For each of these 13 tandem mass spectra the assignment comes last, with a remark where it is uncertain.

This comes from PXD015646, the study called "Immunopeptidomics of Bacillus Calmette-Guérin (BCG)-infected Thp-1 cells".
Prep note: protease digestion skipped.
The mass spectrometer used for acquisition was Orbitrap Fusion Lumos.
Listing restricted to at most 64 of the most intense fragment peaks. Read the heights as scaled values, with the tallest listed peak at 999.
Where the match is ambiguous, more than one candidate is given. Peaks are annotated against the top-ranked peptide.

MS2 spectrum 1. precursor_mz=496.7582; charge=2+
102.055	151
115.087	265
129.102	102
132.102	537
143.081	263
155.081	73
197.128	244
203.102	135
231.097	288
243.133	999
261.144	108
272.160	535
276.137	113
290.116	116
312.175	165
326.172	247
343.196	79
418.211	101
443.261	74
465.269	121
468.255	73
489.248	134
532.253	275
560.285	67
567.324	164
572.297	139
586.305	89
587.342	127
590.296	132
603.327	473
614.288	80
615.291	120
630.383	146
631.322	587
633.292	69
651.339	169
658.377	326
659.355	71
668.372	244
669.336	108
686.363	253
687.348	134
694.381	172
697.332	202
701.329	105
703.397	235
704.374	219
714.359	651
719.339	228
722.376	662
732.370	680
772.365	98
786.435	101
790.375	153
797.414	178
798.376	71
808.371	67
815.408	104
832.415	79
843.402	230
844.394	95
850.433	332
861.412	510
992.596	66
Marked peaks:
  132.102 y1
  261.144 y2
  703.397 y6
  850.433 y7
  143.081 b2
  290.116 b3
  418.211 b4
  532.253 b5
  631.322 b6
  732.370 b7
  861.412 b8
  243.133 y2-H2O
  343.196 y6-H2O^2+
  786.435 y7-CH4SO
  832.415 y7-H2O
  468.255 b5-CH4SO
  567.324 b6-CH4SO
  668.372 b7-CH4SO
  714.359 b7-H2O
  797.414 b8-CH4SO
  843.402 b8-H2O
  115.087 a2
  603.327 a6
  704.374 a7
  203.102 int. TE-CO
  231.097 int. TE
  276.137 int. M[Oxidation]K
  443.261 int. KNVT
  489.248 int. M[Oxidation]KNV
  102.055 imm. E
Plausible peptides:
* AAM[Oxidation]KNVTEL 0.99
PTMs: oxidation on M3
Calculated mass: 991.5008 Da
Cleavages seen: 7 of 8
Protein match: 14-3-3 protein gamma (YWHAG, P61981)
Protein positions: 25-33
Measured neutral mass: 991.502 Da

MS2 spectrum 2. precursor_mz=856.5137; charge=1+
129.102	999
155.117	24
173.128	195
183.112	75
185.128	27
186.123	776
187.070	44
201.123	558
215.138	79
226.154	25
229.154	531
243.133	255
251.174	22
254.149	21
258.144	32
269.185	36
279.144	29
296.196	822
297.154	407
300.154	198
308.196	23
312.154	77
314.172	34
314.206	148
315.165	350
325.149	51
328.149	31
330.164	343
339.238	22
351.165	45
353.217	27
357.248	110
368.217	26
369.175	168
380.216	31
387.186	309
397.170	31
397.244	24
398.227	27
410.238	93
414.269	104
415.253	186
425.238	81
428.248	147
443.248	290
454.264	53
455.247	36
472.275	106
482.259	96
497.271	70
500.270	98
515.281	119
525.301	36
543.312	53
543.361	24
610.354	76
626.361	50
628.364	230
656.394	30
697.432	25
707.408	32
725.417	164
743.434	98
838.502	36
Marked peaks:
  229.154 y2
  357.248 y3
  414.269 y4
  543.312 y5
  656.394 y6
  743.434 y7
  201.123 b2
  314.206 b3
  443.248 b4
  500.270 b5
  628.364 b6
  725.417 b7
  339.238 y3-H2O
  397.244 y4-NH3
  525.301 y5-H2O
  425.238 b4-H2O
  482.259 b5-H2O
  610.354 b6-H2O
  707.408 b7-H2O
  173.128 a2
  415.253 a4
  472.275 a5
  838.502 prec-H2O
  297.154 int. EGK-H2O
  300.154 int. LEG
  312.154 int. SLE-H2O
  315.165 int. EGK
  330.164 int. SLE
  387.186 int. SLEG
  428.248 int. LEGK
Plausible peptides:
* ISLEGKPL 0.98
PTMs: none
Calculated mass: 855.5066 Da
Cleavages seen: 7 of 7
Measured neutral mass: 855.506 Da

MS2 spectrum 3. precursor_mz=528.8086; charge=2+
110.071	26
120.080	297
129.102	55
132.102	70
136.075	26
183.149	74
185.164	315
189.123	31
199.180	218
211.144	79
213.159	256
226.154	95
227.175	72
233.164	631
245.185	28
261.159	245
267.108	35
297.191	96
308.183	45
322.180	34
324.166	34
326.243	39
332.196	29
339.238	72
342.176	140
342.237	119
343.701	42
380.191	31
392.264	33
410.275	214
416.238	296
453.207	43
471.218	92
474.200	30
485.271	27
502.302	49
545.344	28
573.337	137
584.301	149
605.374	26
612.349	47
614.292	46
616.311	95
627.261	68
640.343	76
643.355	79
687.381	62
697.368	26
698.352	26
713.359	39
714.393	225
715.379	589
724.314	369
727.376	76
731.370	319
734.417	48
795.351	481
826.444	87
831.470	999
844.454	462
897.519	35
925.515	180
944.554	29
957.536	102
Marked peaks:
  342.176 y3
  471.218 y4
  584.301 y5
  731.370 y6
  844.454 y7
  957.536 y8
  213.159 b2
  326.243 b3
  324.166 y3-H2O
  453.207 y4-H2O
  713.359 y6-H2O
  826.444 y7-H2O
  185.164 a2
  380.191 int. IEH
  110.071 imm. H
  120.080 imm. F
Plausible peptides:
* VLLFIEHSV 0.99
PTMs: none
Calculated mass: 1055.6015 Da
Cleavages seen: 6 of 8
Protein match: Lysosomal-associated transmembrane protein 5 (LAPTM5, Q13571)
Protein positions: 33-41
Measured neutral mass: 1055.603 Da

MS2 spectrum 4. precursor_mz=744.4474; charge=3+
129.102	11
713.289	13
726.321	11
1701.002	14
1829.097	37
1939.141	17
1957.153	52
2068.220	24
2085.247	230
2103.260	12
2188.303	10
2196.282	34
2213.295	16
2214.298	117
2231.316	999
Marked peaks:
  1701.002 b14
  1829.097 b15
  1957.153 b16
  2085.247 b17
  1939.141 b16-H2O
  2068.220 b17-NH3
  2231.316 prec
Plausible peptides:
* SSHKTFRIKRFLAKKQKQ 0.60
Measured neutral mass: 2230.320 Da

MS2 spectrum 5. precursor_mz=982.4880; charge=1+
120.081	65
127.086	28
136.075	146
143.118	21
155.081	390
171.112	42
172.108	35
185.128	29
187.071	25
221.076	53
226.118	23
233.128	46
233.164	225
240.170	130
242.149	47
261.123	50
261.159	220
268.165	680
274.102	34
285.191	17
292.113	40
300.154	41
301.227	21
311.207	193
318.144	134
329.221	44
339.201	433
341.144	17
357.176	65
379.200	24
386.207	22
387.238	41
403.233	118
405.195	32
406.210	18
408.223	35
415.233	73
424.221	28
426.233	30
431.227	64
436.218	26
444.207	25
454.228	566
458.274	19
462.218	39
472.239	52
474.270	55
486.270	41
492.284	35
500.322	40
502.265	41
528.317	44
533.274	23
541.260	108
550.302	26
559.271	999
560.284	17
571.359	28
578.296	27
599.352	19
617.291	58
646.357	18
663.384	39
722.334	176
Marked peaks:
  221.076 y2
  292.113 y3
  405.195 y4
  462.218 y5
  559.271 y6
  722.334 y7
  261.159 b2
  424.221 b3
  578.296 b5
  274.102 y3-H2O
  444.207 y5-H2O
  541.260 y6-H2O
  560.284 b5-H2O
  233.164 a2
  550.302 a5
  242.149 int. GLA
  268.165 int. PGL
  300.154 int. LAD
  318.144 int. YPG
  339.201 int. PGLA
  357.176 int. GLAD
  431.227 int. LYPG
  454.228 int. PGLAD
  120.081 imm. F
  136.075 imm. Y
Plausible peptides:
* FLYPGLADS 0.99
PTMs: none
Calculated mass: 981.4807 Da
Cleavages seen: 6 of 8
Protein match: Complement C2 (C2, P06681)
Protein positions: 12-20
Measured neutral mass: 981.481 Da

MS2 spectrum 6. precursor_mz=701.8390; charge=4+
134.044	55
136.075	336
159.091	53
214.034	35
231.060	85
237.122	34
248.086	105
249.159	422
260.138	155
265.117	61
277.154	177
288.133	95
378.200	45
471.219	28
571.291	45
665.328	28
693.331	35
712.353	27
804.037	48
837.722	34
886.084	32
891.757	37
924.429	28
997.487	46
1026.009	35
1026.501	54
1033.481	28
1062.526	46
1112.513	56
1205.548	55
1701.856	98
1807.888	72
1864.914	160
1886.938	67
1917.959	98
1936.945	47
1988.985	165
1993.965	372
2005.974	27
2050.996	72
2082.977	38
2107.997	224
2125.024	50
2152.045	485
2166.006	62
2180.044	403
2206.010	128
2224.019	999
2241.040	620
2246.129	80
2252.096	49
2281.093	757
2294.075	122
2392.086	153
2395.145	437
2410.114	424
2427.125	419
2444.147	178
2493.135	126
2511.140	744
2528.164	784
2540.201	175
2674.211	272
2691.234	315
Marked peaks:
  134.044 y1
  248.086 y2
  2082.977 y17
  2241.040 y19
  2427.125 y20
  2528.164 y21
  2691.234 y22
  277.154 b2
  378.200 b3
  231.060 y2-NH3
  1033.481 y17-NH3^2+
  2166.006 y18-H2O
  2224.019 y19-NH3
  1112.513 y19-NH3^2+
  1205.548 y20-NH3^2+
  2511.140 y21-NH3
  2674.211 y22-NH3
  2540.201 b21-NH3
  249.159 a2
  237.122 int. YT-CO
  260.138 int. TW-CO
  265.117 int. YT
  288.133 int. TW
  136.075 imm. Y
  159.091 imm. W
Plausible peptides:
* IYTWGTEEFERSKRKNPAAYEND 0.90
PTMs: none
Calculated mass: 2803.3202 Da
Cleavages seen: 7 of 22
Protein match: Cytochrome b-c1 complex subunit 8 (UQCRQ, O14949)
Protein positions: 59-81
Measured neutral mass: 2803.327 Da

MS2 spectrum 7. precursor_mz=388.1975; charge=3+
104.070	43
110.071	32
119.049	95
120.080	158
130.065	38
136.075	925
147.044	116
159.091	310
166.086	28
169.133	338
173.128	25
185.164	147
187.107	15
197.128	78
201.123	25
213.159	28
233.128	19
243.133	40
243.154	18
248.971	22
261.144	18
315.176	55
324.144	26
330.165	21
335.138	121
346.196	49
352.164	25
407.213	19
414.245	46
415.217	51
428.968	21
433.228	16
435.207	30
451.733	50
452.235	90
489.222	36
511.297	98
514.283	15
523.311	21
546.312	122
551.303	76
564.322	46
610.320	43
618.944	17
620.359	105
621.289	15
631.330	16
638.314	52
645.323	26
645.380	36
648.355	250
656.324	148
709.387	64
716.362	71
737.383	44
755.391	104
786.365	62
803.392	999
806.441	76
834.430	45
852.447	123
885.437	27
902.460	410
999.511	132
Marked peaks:
  166.086 y1
  352.164 y2
  489.222 y3
  645.323 y4
  716.362 y5
  803.392 y6
  902.460 y7
  451.733 y7^2+
  999.511 y8
  786.365 y6-NH3
  885.437 y7-NH3
  233.128 a2
  169.133 int. PV-CO
  187.107 int. VS
  197.128 int. PV
  315.176 int. SAR
  324.144 int. HW
  414.245 int. VSAR
  452.235 int. SARH
  511.297 int. PVSAR
  648.355 int. PVSARH
  110.071 imm. H
  120.080 imm. F
  136.075 imm. Y
  159.091 imm. W
Plausible peptides:
* YPVSARHWF 0.99
PTMs: none
Calculated mass: 1161.5720 Da
Cleavages seen: 8 of 8
Protein match: V-type proton ATPase subunit S1 (ATP6AP1, Q15904)
Protein positions: 332-340
Measured neutral mass: 1161.571 Da

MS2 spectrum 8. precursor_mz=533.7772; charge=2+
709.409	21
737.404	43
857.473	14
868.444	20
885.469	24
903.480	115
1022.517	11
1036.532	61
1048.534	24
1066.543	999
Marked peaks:
  885.469 b8
  737.404 b7-NH3
  868.444 b8-NH3
  857.473 a8
  1066.543 prec
Plausible peptides:
* SPRRGTVMY 0.60
Measured neutral mass: 1065.540 Da

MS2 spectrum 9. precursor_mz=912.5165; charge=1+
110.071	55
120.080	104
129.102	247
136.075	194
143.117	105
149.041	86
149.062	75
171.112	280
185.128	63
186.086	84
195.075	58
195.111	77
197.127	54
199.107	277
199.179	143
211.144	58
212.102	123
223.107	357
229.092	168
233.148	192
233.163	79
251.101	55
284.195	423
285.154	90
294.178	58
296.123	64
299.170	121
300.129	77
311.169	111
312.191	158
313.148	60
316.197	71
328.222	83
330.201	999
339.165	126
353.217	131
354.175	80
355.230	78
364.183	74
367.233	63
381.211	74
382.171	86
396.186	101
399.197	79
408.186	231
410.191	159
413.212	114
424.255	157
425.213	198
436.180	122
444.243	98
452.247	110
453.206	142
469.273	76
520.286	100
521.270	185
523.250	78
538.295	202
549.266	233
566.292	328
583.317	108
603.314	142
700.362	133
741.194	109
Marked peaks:
  233.148 y2
  330.201 y3
  444.243 y4
  171.112 b2
  284.195 b3
  355.230 b4
  469.273 b5
  583.317 b6
  312.191 y3-H2O
  452.247 b5-NH3
  566.292 b6-NH3
  143.117 a2
  299.170 int. LAN
  300.129 int. ANN
  313.148 int. NPT
  413.212 int. LANN
Plausible peptides:
* GLLANNPTL 0.99
PTMs: none
Calculated mass: 911.5076 Da
Cleavages seen: 6 of 8
Protein match: 85/88 kDa calcium-independent phospholipase A2 (PLA2G6, O60733)
Protein positions: 654-662
Measured neutral mass: 911.509 Da

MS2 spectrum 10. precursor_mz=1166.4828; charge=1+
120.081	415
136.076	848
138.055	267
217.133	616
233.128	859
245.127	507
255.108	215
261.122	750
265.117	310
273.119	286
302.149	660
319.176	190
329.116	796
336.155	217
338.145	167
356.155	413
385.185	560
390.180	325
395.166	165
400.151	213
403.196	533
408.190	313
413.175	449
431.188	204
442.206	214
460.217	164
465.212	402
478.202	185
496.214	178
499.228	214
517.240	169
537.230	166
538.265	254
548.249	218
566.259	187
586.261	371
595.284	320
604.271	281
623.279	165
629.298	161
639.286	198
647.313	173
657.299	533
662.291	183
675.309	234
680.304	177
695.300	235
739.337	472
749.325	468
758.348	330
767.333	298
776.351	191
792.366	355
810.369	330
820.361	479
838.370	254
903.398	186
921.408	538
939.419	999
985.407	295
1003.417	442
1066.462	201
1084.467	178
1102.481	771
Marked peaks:
  329.116 y2
  400.151 y3
  1003.417 y10
  261.122 b2
  408.190 b3
  465.212 b4
  566.259 b5
  623.279 b6
  680.304 b7
  767.333 b8
  838.370 b9
  985.407 b10
  265.117 y2-CH4SO
  336.155 y3-CH4SO
  537.230 y6-CH4SO
  695.300 y8-CH4SO
  939.419 y10-CH4SO
  548.249 b5-H2O
  662.291 b7-H2O
  749.325 b8-H2O
  820.361 b9-H2O
  921.408 b10-CH4SO
  233.128 a2
  538.265 a5
  595.284 a6
  739.337 a8
  1102.481 prec-CH4SO
  273.119 int. GTGG
  302.149 int. PFG
  403.196 int. PFGT
  460.217 int. PFGTG
  517.240 int. PFGTGG
  120.081 imm. F
  136.076 imm. Y
Plausible peptides:
* YPFGTGGSAM[Oxidation]Y 0.99
PTMs: oxidation on M10
Calculated mass: 1165.4750 Da
Cleavages seen: 10 of 10
Protein match: Protein transport protein Sec31A (SEC31A, O94979)
Protein positions: 883-893
Measured neutral mass: 1165.476 Da

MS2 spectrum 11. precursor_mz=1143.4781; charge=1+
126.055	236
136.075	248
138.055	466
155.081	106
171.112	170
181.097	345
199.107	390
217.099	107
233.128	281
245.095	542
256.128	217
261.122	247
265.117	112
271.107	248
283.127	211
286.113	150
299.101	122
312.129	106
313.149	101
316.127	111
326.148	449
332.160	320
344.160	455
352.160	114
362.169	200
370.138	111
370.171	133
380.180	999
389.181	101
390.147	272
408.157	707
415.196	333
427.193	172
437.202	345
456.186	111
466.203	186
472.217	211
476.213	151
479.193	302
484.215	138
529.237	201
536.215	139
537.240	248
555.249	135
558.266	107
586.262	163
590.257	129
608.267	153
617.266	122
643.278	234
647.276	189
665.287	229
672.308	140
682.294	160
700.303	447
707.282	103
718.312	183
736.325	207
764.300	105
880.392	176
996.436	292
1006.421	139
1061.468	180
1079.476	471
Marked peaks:
  283.127 y2
  380.180 y3
  437.202 y4
  608.267 y7
  665.287 y8
  736.325 y9
  996.436 y11
  245.095 b2
  408.157 b3
  479.193 b4
  536.215 b5
  707.282 b8
  764.300 b9
  265.117 y2-H2O
  362.169 y3-H2O
  590.257 y7-H2O
  647.276 y8-H2O
  718.312 y9-H2O
  181.097 b2-CH4SO
  344.160 b3-CH4SO
  415.196 b4-CH4SO
  472.217 b5-CH4SO
  529.237 b6-CH4SO
  586.262 b7-CH4SO
  643.278 b8-CH4SO
  700.303 b9-CH4SO
  217.099 a2
  1079.476 prec-CH4SO
  256.128 int. GPT
  313.149 int. GGPT
  332.160 int. PYA
  389.181 int. PYAG
  136.075 imm. Y
Plausible peptides:
* M[Oxidation]PYAGGGGGPTY 0.99
PTMs: oxidation on M1
Calculated mass: 1142.4703 Da
Cleavages seen: 8 of 11
Protein match: Serrate RNA effector molecule homolog (SRRT, Q9BXP5)
Protein positions: 98-109
Measured neutral mass: 1142.471 Da

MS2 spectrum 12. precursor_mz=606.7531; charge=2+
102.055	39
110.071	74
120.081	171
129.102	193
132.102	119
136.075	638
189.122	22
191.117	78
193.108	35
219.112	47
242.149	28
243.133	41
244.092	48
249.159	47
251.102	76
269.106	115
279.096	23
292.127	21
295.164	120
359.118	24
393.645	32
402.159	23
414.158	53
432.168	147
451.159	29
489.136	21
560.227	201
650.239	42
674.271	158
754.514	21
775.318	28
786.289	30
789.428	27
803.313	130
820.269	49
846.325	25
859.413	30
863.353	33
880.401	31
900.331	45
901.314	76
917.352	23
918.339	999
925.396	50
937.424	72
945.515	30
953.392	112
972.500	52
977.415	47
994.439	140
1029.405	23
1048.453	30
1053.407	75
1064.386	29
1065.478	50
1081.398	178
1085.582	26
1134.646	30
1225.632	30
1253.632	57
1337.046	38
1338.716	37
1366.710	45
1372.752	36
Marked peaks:
  132.102 y1
  295.164 y2
  269.106 b2
  432.168 b3
  560.227 b4
  674.271 b5
  803.313 b6
  402.159 b6^2+
  918.339 b7
  1081.398 b8
  414.158 b3-H2O
  786.289 b6-NH3
  393.645 b6-NH3^2+
  900.331 b7-H2O
  901.314 b7-NH3
  451.159 b7-NH3^2+
  1064.386 b8-NH3
  775.318 a6
  1053.407 a8
  244.092 int. NE
  251.102 int. DY-CO
  279.096 int. DY
  292.127 int. YQ
  359.118 int. NED
  102.055 imm. E
  110.071 imm. H
  136.075 imm. Y
Plausible peptides:
* HMYQNEDYL 0.99
PTMs: none
Calculated mass: 1211.4917 Da
Cleavages seen: 7 of 8
Protein match: Membrane-spanning 4-domains subfamily A member 7 (MS4A7, Q9GZW8)
Protein positions: 29-37
Measured neutral mass: 1211.492 Da

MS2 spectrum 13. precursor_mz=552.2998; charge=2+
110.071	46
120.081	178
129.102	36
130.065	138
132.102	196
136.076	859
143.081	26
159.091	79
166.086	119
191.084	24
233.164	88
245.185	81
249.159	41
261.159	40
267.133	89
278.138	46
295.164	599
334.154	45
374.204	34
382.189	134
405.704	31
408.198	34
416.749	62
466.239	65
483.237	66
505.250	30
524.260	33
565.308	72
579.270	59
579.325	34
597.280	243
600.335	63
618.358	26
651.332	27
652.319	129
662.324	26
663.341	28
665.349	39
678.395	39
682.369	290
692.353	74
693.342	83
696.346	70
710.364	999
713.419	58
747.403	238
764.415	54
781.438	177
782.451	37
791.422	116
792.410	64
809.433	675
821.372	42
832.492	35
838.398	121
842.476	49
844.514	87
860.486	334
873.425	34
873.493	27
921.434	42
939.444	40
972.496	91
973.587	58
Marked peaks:
  132.102 y1
  295.164 y2
  382.189 b3
  483.237 b4
  597.280 b5
  710.364 b6
  809.433 b7
  972.496 b8
  579.270 b5-H2O
  692.353 b6-H2O
  693.342 b6-NH3
  791.422 b7-H2O
  792.410 b7-NH3
  682.369 a6
  781.438 a7
  466.239 int. LHTN
  110.071 imm. H
  136.076 imm. Y
Plausible peptides:
* MLHTNLVYL 0.99
PTMs: none
Calculated mass: 1102.5845 Da
Cleavages seen: 6 of 8
Protein match: Protein SSXT (SS18, Q15532)
Protein positions: 53-61
Measured neutral mass: 1102.585 Da